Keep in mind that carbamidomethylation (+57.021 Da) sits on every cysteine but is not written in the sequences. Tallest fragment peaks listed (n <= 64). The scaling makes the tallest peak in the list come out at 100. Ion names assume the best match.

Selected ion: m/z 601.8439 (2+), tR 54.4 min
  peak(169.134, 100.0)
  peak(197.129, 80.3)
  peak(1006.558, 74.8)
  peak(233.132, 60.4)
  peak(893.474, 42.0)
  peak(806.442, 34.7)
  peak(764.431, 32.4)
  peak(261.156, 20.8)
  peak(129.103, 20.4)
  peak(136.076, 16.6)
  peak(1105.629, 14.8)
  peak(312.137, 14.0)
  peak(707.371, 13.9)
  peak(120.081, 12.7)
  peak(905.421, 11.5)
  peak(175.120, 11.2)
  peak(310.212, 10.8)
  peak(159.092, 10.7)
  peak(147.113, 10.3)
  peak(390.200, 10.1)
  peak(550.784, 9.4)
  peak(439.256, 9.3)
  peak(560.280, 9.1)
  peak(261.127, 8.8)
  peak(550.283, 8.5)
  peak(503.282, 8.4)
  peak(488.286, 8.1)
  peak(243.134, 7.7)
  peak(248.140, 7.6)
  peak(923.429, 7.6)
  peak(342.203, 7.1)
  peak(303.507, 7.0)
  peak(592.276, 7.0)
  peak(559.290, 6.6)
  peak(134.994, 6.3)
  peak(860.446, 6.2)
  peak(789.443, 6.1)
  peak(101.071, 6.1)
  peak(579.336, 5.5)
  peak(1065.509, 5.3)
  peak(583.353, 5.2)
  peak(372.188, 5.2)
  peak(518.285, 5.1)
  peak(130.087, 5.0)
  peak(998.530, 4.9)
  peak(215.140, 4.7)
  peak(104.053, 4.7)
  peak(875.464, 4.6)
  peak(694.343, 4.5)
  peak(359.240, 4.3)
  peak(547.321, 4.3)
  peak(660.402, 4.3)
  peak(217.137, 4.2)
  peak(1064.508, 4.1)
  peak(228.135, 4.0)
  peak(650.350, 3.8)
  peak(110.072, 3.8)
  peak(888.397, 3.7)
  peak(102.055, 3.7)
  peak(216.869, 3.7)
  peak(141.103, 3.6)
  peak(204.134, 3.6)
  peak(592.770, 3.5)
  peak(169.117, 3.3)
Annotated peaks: 175.120 [y1+ +R]; 359.240 [y3+ +AI]; 488.286 [y4+ +E]; 764.431 [y6+ +YI]; 893.474 [y7+ +E]; 1006.558 [y8+ +I]; 1105.629 [y9+ +V]; 197.129 [b2+ +PV]; 310.212 [b3+ +I]; 439.256 [b4+ +E]; 583.353 [y5-H2O+]; 875.464 [y7-H2O+]; 169.134 [a2+]; 215.140 [int IE-CO]; 243.134 [int IE]; 342.203 [int VIE]; 102.055 [immonium E]; 136.076 [immonium Y]
Match: PVIEYIEAIR - 99%
Mods: none; Theoretical neutral mass: 1201.6707 Da; Precursor mass error: +2.1 ppm; Matched intensity: 51%; Bonds covered: 7 of 9; Source protein: 2-oxoisovalerate dehydrogenase E1 component beta subunit (DFP98_101437, A0A3D9KRZ2); Precursor neutral mass: 1201.673 Da; Order not fixed by the main ion series: Y5-I6, A8-I9

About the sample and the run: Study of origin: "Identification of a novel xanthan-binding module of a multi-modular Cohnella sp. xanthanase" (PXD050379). Organism: Cohnella sp. Recorded for this sample: strain: 56 VKM B-36720; genome: JAZDQE000000000; material: culture supernatant (secretome); extract: in-gel tryptic digest. Proteolysis was carried out with trypsin. Run on Q Exactive HF, fragmented with HCD.